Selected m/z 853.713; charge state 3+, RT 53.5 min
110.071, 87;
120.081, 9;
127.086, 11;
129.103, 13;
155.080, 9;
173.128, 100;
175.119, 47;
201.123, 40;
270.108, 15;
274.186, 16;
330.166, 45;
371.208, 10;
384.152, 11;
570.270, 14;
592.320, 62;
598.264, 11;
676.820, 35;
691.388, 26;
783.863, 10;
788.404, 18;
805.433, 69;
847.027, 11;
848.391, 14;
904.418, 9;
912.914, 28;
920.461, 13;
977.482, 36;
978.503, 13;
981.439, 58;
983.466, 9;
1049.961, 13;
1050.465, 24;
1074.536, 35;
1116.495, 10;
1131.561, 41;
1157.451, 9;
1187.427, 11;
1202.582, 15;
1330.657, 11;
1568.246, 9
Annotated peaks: 175.119 [y1+ +R]; 274.186 [y2+ +V]; 592.320 [y5+ +GFN]; 691.388 [y6+ +V]; 805.433 [y7+ +N]; 920.461 [y8+ +D]; 977.482 [y9+ +G]; 1074.536 [y10+ +P]; 1131.561 [y11+ +G]; 1202.582 [y12+ +A]; 1330.657 [y13+ +Q]; 783.863 [y15++ +VD(+21.98)]; 848.391 [y16++ +E]; 912.914 [y17++ +E]; 981.439 [y18++ +H]; 1049.961 [y19++ +H]; 201.123 [b2+ +TV]; 330.166 [b3+ +E]; 598.264 [b5+ +MH]; 371.208 [y3-NH3+]; 788.404 [y7-NH3+]; 173.128 [a2+]; 570.270 [a5+]; 127.086 [int GP-CO]; 155.080 [int GP]; 270.108 [int PGD]; 384.152 [int PGDN]; 110.071 [immonium H]; 120.081 [immonium F]; 1050.465 [y19++ M+1]
Possible peptides:
* TVEMHHEEVDQAGPGDNVGFNVR and a sodium ion in place of a proton (+21.982 Da), position not fixed by the fragments (prob. 90%)

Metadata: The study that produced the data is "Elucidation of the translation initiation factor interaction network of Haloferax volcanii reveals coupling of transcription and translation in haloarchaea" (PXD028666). The sample was prepared from Haloferax volcanii. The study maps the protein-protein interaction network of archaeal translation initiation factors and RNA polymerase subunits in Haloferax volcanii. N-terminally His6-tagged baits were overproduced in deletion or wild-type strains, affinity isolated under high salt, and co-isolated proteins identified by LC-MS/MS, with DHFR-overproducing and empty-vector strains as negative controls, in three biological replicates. The sample: material: cytoplasmic extract, nickel affinity eluate; extract: His6-tag co-affinity isolation, tryptic digest. enzyme=trypsin. Recorded with HCD fragmentation (instrument: LTQ Orbitrap Velos).